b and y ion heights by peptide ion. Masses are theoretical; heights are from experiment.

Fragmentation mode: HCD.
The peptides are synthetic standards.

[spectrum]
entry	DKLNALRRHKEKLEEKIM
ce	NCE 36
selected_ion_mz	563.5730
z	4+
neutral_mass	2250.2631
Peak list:
150.058 | 100 (y1); 244.129 | 21 (b2); 263.142 | 42 (y2); 357.213 | 8 (b3); 381.707 | 1 (y6²⁺); 391.237 | 5 (y3)
445.754 | 1 (y7²⁺); 454.597 | 3 (b11³⁺); 484.293 | 6 (b8²⁺); 497.295 | 6 (b12³⁺); 520.280 | 3 (y4); 534.990 | 10 (b13³⁺)
552.823 | 3 (b9²⁺); 570.666 | 2 (y13³⁺); 578.004 | 16 (b14³⁺); 594.345 | 4 (y14³⁺); 616.870 | 6 (b10²⁺); 632.360 | 10 (y15³⁺)
655.377 | 2 (b6); 663.717 | 93 (b16³⁺); 670.054 | 35 (y16³⁺); 681.392 | 8 (b11²⁺); 701.411 | 25 (b17³⁺); 745.439 | 21 (b12²⁺)
801.981 | 7 (b13²⁺); 866.502 | 22 (b14²⁺); 931.024 | 34 (b15²⁺); 995.071 | 5 (b16²⁺)

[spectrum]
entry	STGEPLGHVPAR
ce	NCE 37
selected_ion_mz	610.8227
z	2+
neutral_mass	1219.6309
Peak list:
175.119 | 14 (y1); 189.087 | 17 (b2); 246.108 | 8 (b3); 246.156 | 2 (y2); 318.682 | 12 (y6²⁺); 343.209 | 38 (y3)
375.151 | 5 (b4); 375.224 | 10 (y7²⁺); 423.751 | 37 (y8²⁺); 442.277 | 20 (y4); 472.204 | 1 (b5); 488.272 | 2 (y9²⁺)
516.783 | 2 (y10²⁺); 567.307 | 2 (y11²⁺); 579.336 | 13 (y5); 636.358 | 50 (y6); 642.309 | 1 (b7); 749.442 | 19 (y7)
779.368 | 4 (b8); 846.494 | 100 (y8); 878.437 | 1 (b9); 975.537 | 3 (y9); 1032.558 | 17 (y10)

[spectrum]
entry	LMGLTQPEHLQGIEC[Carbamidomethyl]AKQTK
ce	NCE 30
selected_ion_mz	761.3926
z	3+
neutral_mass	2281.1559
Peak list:
147.113 | 5 (y1); 245.132 | 31 (b2); 248.160 | 5 (y2); 302.153 | 54 (b3); 376.219 | 9 (y3); 415.237 | 6 (b4)
504.314 | 4 (y4); 516.285 | 3 (b5); 517.769 | 3 (y9²⁺); 575.351 | 3 (y5); 638.340 | 3 (y11²⁺); 644.344 | 4 (b6)
706.869 | 13 (y12²⁺); 735.382 | 8 (y6); 741.396 | 9 (b7); 771.391 | 3 (y13²⁺); 819.917 | 100 (y14²⁺); 864.424 | 11 (y7)
883.946 | 7 (y15²⁺); 934.470 | 54 (y16²⁺); 977.508 | 2 (y8); 991.012 | 10 (y17²⁺); 1019.523 | 99 (y18²⁺); 1034.530 | 15 (y9)
1085.043 | 15 (y19²⁺); 1162.589 | 7 (y10); 1275.673 | 6 (y11); 1412.731 | 4 (y12); 1638.827 | 7 (y14)

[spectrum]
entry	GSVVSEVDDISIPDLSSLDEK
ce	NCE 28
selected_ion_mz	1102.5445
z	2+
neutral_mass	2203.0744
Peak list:
147.113 | 2 (y1); 244.129 | 3 (b3); 276.155 | 3 (y2); 343.198 | 5 (b4); 391.182 | 3 (y3); 430.230 | 2 (b5)
559.272 | 6 (b6); 591.298 | 2 (y5); 658.341 | 7 (b7); 678.330 | 11 (y6); 791.415 | 8 (y7); 888.395 | 8 (b9)
906.441 | 2 (y8); 1001.479 | 10 (b10); 1003.494 | 100 (y9); 1116.578 | 12 (y10); 1203.610 | 30 (y11); 1546.748 | 11 (y14)